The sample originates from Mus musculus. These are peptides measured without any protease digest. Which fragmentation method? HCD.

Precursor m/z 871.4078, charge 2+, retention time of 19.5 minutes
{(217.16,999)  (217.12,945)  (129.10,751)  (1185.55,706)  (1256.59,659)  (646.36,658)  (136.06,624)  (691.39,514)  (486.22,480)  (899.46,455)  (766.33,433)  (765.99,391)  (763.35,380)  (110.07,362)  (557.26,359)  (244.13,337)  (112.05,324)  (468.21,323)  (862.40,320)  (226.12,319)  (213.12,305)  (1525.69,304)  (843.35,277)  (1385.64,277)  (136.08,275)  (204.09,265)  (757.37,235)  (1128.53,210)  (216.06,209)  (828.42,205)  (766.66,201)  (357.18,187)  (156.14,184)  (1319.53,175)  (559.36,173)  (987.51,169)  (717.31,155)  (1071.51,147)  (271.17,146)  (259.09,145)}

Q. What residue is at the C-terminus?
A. Threonine (T).

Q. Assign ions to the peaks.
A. 217.12 y2; 828.42 y8; 899.46 y9; 1071.51 y11; 1128.53 y12; 1185.55 y13; 1256.59 y14; 1385.64 y15; 757.37 y16^2; 357.18 b3; 486.22 b4; 557.26 b5; 843.35 b9; 1525.69 b16; 763.35 b16^2; 468.21 b4-H2O; 862.40 prec-H2O^2; 226.12 int AGP; 244.13 int DK

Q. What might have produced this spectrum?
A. [+42.0106]-ADKEAGGGDAGPRETAPT
Posterior probability: 99%

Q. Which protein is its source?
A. Heat shock 70 kDa protein 12A (Hspa12a, Q8K0U4), residues 2 to 19.

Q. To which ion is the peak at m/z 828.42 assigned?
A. It is y8 at m/z 828.42: the last 8 residues (GPRETAPT), charge 1+.

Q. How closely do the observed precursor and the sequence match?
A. Taking 871.4030 as the calculated m/z, the error equals +5.5 ppm.